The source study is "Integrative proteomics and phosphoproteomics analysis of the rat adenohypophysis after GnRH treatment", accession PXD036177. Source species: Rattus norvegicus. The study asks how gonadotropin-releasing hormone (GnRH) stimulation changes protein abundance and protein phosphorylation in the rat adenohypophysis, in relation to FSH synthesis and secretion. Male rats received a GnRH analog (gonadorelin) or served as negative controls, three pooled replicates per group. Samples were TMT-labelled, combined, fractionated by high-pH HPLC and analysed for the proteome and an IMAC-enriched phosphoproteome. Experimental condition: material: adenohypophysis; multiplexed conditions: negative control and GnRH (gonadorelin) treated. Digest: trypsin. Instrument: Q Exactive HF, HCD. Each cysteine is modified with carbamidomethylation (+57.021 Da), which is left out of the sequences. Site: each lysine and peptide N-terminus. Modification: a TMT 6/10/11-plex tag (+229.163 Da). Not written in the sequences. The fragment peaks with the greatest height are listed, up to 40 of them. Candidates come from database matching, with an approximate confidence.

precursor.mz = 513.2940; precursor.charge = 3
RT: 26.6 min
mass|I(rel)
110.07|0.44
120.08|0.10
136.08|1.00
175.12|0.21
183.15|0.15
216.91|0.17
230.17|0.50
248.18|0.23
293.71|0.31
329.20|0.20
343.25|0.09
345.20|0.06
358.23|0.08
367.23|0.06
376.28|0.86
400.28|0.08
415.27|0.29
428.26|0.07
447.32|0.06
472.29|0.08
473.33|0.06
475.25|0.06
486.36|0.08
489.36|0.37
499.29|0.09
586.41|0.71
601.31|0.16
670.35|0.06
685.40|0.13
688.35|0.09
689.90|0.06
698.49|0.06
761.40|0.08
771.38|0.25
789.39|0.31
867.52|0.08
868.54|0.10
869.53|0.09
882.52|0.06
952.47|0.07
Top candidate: QQDSTYPIK [firm]
Modifications: only the fixed ones | Formula: C63[13C]8H114N14[15N]2O21 | Theoretical neutral mass: 1536.8554 Da | Precursor error: +3.1 ppm | Bond coverage: 7 of 8 | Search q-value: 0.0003 | Protein match: Dolichyl-diphosphooligosaccharide--protein glycosyltransferase subunit STT3A (Stt3a, A0A8I6AND0) | Residues: 493-501 | Protein's organism: Rattus norvegicus | Observed mass: 1536.860 Da | Order not shown by the fragments: Q2-D3
Peaks accounted for: 136.08 -> Imm-Y, 376.28 -> y1, 586.41 -> y3, 230.17 -> tag ion, 489.36 -> y2, 789.39 -> b5, 293.71 -> y3^2+, 771.38 -> b5-18, 601.31 -> b3, 688.35 -> b4, 761.40 -> a5, 358.23 -> b1, 952.47 -> b6